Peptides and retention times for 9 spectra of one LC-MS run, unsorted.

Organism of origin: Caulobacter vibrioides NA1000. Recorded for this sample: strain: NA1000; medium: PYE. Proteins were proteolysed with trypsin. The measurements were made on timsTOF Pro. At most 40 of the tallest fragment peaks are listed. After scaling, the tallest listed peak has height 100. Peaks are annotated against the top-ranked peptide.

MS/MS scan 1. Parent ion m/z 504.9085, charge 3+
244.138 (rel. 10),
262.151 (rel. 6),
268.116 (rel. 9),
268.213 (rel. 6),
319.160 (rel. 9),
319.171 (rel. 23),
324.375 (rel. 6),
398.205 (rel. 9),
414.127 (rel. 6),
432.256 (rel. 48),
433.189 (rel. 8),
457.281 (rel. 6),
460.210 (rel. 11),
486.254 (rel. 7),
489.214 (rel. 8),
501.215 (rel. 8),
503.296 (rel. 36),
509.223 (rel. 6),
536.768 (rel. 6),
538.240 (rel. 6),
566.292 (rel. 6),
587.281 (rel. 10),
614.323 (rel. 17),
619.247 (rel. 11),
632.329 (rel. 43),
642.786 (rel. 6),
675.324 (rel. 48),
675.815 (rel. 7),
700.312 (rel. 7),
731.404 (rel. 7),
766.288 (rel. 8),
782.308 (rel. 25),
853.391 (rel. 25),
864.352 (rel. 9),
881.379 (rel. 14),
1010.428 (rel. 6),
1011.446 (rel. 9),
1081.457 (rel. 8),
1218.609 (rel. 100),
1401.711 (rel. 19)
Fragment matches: 262.151 [y_2 +SR], 319.171 [y_3 +G], 432.256 [y_4 +L], 503.296 [y_5 +A], 632.329 [y_6 +E], 731.404 [y_7 +V], 566.292 [y_10^2 +RDE], 1218.609 [y_11 +S], 675.324 [y_12^2 +M], 538.240 [b_4], 782.308 [b_6 +DE], 881.379 [b_7 +V], 1010.428 [b_8 +E], 1081.457 [b_9 +A], 244.138 [y_2-18], 614.323 [y_6-18], 864.352 [b_7-17]
Best candidate: YMSRDEVEALGSR
Probability: 0.99
Elution time: 22.9 minutes

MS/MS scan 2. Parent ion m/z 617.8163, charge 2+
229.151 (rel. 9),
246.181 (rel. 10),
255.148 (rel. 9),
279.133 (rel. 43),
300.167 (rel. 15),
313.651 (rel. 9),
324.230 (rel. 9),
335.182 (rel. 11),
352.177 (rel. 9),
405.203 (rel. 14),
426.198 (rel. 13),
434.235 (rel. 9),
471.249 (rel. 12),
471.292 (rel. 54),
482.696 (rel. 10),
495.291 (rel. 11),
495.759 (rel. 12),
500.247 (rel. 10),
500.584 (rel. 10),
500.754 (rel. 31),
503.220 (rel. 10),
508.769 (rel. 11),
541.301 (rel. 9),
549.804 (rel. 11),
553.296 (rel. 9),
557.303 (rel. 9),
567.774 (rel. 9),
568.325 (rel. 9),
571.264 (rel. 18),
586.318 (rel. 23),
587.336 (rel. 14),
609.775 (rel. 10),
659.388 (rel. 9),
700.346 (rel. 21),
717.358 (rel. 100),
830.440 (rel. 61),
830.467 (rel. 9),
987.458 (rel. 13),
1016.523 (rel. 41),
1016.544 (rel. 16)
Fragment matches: 246.181 [y_2 +VK], 471.292 [y_5 +PAG], 586.318 [y_6 +D], 717.358 [y_7 +M], 830.440 [y_8 +L], 1016.523 [y_9 +W], 508.769 [y_9^2], 229.151 [y_2-17], 500.247 [y_9-17^2]
Best candidate: FAWLMDPAGVK
Probability: 0.99
Elution time: 47.7 minutes

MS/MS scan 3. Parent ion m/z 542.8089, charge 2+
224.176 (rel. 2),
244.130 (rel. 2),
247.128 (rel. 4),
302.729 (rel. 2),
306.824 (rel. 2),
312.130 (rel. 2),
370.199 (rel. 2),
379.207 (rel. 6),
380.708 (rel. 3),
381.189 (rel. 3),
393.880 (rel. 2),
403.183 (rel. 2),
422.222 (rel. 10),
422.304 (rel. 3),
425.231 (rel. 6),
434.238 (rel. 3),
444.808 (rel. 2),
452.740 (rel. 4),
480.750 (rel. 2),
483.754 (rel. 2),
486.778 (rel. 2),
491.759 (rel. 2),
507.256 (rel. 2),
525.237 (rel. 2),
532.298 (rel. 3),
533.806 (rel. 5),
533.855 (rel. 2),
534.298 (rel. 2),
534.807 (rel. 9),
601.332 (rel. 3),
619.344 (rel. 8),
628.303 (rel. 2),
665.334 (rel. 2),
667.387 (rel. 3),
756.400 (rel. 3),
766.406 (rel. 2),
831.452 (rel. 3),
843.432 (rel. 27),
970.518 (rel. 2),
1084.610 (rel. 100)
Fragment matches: 619.344 [y_7], 756.400 [y_8 +H], 843.432 [y_9 +S], 422.222 [y_9^2], 434.238 [b_9^2], 601.332 [y_7-18], 224.176 [b_2-18], 425.231 [b_9-18^2], 533.806 [parent-18^2], 534.298 [parent-17^2], 1084.610 [parent], 244.130 [int AAT], 312.130 [int SHS]
Best candidate: LKSHSAAATAK
Probability: 0.99
Elution time: 3.8 minutes

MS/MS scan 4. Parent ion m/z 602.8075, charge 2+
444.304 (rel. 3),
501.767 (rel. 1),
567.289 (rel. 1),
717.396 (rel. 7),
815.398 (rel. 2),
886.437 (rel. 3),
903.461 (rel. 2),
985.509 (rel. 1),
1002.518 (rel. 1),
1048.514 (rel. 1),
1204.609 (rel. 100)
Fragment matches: 444.304 [y_3 +LRR], 717.396 [y_6 +SAD], 903.461 [y_8 +AD], 501.767 [y_9^2 +V], 567.289 [y_10^2 +M], 815.398 [y_7-17], 886.437 [y_8-17], 985.509 [y_9-17], 1204.609 [parent]
Best candidate: AMVADSADLRR
Probability: 0.99
Elution time: 17.9 minutes

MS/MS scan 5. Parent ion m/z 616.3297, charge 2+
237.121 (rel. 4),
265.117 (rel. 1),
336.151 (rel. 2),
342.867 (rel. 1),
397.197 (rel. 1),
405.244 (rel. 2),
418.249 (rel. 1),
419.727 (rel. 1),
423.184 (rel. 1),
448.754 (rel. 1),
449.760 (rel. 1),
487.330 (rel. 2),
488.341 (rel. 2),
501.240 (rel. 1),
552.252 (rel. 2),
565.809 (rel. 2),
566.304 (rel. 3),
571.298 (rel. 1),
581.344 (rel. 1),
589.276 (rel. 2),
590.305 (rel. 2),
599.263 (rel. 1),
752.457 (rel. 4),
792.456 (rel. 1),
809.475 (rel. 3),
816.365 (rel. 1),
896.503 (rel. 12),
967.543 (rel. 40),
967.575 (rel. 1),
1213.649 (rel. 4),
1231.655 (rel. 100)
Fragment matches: 487.330 [y_4], 752.457 [y_6 +HQ], 809.475 [y_7 +G], 405.244 [y_7^2], 896.503 [y_8 +S], 448.754 [y_8^2], 967.543 [y_9 +A], 565.809 [y_10^2 +Y], 265.117 [b_2 +TY], 336.151 [b_3 +A], 423.184 [b_4 +S], 816.365 [b_8], 792.456 [y_7-17], 599.263 [b_6-18], 237.121 [a_2], 1231.655 [parent]
Best candidate: TYASGHQALKR
Probability: 0.99
Elution time: 9.1 minutes

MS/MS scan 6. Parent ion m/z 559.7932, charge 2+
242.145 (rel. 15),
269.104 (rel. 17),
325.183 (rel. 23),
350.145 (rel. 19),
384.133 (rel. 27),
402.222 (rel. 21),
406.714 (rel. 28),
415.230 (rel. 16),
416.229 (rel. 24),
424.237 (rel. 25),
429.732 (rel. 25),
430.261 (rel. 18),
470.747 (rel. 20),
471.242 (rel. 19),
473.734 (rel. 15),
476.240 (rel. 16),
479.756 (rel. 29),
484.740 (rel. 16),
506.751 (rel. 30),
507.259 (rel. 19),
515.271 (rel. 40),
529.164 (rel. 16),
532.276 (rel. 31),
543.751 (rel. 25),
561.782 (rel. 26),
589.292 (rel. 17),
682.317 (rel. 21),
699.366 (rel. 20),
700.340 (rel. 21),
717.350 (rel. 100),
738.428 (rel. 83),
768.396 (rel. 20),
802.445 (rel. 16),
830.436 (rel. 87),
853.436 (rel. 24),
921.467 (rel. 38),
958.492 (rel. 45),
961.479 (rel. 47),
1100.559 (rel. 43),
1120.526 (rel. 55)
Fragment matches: 532.276 [b_6], 589.292 [b_7 +G], 717.350 [b_8 +Q], 830.436 [b_9 +L], 958.492 [b_10 +Q], 479.756 [b_10^2], 515.271 [b_11^2 +A], 406.714 [b_9-18^2], 470.747 [b_10-18^2], 471.242 [b_10-17^2], 506.751 [b_11-17^2], 802.445 [a_9]
Best candidate: SGKTSAGQLQAA
Probability: 0.99
Elution time: 12.6 minutes

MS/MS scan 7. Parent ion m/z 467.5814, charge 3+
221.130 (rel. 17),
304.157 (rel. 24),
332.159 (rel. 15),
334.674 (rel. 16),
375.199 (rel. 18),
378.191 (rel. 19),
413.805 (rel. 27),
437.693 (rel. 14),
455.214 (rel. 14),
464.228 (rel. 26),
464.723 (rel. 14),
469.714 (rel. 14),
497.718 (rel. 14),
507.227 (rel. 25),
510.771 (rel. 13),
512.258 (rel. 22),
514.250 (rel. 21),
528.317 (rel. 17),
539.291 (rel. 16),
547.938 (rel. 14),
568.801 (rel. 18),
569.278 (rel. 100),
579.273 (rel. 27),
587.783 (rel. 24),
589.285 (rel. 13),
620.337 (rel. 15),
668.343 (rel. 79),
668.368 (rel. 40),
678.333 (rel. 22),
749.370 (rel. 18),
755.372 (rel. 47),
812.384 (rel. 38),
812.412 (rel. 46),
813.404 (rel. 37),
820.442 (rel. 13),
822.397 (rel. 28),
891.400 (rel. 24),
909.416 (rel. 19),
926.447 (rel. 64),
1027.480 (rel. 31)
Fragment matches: 304.157 [y_2 +ER], 375.199 [y_3 +A], 512.258 [y_4 +H], 569.278 [y_5 +G], 668.343 [y_6 +V], 334.674 [y_6^2], 755.372 [y_7 +S], 378.191 [y_7^2], 812.412 [y_8 +G], 926.447 [y_9 +N], 1027.480 [y_10 +T], 514.250 [y_10^2], 587.783 [y_11^2 +F], 909.416 [y_9-17], 455.214 [y_9-17^2], 579.273 [y_11-17^2]
Best candidate: LIFTNGSVGHAER
Probability: 0.99
Elution time: 25.1 minutes

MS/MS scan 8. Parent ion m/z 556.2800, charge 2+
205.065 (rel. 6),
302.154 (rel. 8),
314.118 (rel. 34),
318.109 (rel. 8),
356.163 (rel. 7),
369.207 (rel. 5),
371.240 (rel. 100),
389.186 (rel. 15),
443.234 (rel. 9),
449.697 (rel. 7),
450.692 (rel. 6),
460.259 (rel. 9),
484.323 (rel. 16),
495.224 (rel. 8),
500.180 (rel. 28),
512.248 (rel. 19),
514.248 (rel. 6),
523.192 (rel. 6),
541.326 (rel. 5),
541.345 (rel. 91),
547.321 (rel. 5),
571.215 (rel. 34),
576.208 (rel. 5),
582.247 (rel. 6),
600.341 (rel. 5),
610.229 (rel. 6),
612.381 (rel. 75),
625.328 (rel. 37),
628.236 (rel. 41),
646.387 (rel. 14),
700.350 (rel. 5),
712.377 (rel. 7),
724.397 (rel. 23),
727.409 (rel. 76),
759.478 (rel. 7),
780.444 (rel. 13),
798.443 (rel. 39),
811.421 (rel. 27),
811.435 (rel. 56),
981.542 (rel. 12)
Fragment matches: 371.240 [y_3 +PVR], 484.323 [y_4 +I], 541.345 [y_5 +G], 612.381 [y_6 +A], 727.409 [y_7 +D], 798.443 [y_8 +A], 314.118 [b_3 +[Gln->pyro-Glu]-QAM], 500.180 [b_5 +AD], 571.215 [b_6 +A], 628.236 [b_7 +G], 610.229 [b_7-18], 318.109 [int MAD]
Best candidate: [Gln->pyro-Glu]-QAMADAGIPVR
Probability: 0.99
Elution time: 35.0 minutes

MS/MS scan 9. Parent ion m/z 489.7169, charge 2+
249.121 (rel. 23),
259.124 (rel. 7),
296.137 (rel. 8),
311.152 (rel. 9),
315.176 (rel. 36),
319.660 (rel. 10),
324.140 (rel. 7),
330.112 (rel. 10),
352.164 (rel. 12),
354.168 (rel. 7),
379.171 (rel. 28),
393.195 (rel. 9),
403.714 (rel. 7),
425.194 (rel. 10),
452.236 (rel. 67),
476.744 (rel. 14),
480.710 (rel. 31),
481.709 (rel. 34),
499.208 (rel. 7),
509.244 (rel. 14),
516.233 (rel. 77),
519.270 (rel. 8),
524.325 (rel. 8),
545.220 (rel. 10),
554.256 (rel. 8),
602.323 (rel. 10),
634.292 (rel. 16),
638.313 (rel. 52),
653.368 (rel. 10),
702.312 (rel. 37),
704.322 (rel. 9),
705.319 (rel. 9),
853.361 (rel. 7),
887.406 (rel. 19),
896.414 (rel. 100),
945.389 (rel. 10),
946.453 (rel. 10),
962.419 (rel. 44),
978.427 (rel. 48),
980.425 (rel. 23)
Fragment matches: 379.171 [y_3 +M[Oxidation]GR], 516.233 [y_4 +H], 702.312 [y_5 +W], 425.194 [y_6^2 +F], 315.176 [y_3-64], 452.236 [y_4-64], 499.208 [y_4-17], 638.313 [y_5-64], 393.195 [y_6-64^2], 249.121 [a_2], 480.710 [parent-18^2], 978.427 [parent]
Best candidate: EFWHM[Oxidation]GR
Probability: 0.99
Elution time: 19.4 minutes